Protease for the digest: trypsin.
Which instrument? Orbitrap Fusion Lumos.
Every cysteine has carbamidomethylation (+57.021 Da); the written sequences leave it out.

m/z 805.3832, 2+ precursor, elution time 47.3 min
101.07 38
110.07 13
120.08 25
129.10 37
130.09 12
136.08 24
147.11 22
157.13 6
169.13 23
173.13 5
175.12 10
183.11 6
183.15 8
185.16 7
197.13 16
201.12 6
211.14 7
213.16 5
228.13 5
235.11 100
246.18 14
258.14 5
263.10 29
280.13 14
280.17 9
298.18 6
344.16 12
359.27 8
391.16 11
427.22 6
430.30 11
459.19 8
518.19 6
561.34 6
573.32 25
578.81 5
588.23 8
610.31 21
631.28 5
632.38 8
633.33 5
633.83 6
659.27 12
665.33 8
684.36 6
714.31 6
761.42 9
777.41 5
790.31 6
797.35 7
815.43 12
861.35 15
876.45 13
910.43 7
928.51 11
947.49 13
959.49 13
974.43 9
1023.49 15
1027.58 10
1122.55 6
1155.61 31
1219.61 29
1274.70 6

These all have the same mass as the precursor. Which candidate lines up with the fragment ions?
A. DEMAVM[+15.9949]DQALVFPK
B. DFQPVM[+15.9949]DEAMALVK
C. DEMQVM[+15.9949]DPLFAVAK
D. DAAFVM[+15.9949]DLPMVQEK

Candidate B. How many b and y ions match? 1 for A, 14 for B, 1 for C and 2 for D.

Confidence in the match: 99%
Ion assignments:
101.07: Q immonium
120.08: F immonium
129.10: y1-H2O
130.09: y1-NH3
147.11: y1
169.13: internal PV-CO
185.16: internal LV-CO
197.13: internal PV
213.16: internal LV
235.11: a2
246.18: y2
263.10: b2
344.16: internal PVM[+15.9949]
359.27: y3
391.16: b3
430.30: y4
459.19: internal PVM[+15.9949]D
561.34: y5
588.23: internal PVM[+15.9949]DE
610.31: y11^2+
632.38: y6
659.27: internal PVM[+15.9949]DEA
665.33: y12-H2O^2+
761.42: y7
876.45: y8
959.49: y9-CH4SO
1023.49: y9
1122.55: y10
1155.61: y11-CH4SO
1219.61: y11